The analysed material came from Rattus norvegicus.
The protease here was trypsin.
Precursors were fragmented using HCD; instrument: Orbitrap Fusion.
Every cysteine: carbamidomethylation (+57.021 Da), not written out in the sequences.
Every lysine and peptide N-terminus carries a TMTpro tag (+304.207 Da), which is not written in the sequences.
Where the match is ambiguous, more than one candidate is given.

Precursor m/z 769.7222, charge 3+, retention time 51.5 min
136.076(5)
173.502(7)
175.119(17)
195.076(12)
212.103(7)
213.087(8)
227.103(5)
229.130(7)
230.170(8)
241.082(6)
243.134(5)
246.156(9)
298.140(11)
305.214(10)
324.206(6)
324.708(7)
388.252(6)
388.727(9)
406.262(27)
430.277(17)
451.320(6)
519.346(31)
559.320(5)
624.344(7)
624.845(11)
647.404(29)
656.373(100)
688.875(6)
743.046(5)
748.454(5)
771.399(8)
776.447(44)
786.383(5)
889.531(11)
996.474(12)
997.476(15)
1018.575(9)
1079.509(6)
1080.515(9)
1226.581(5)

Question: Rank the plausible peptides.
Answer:
* TLQELEEM(+15.99)QNDPEAIAR [confident, 99%]

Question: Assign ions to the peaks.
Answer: 175.12 y1, 213.09 internal DP, 227.10 internal PE, 229.13 y2-NH3, 243.13 internal EL, 246.16 y2, 298.14 internal PEA, 305.21 cleaved tag, 406.26 b1, 430.28 y4, 519.35 b2, 559.32 y5, 647.40 b3, 656.37 y6, 748.45 a4, 771.40 y7, 776.45 b4, 889.53 b5, 996.47 y9-NH3, 997.48 y9-NH3 M+1, 1018.58 b6

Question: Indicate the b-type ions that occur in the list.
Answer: b1, b2, b3, b4, b5 and b6.

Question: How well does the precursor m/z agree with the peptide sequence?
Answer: Expected m/z 769.7201; deviation +2.7 ppm.

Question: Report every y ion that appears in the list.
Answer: y1, y2, y4, y5, y6 and y7.

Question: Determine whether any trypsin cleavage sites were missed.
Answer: No.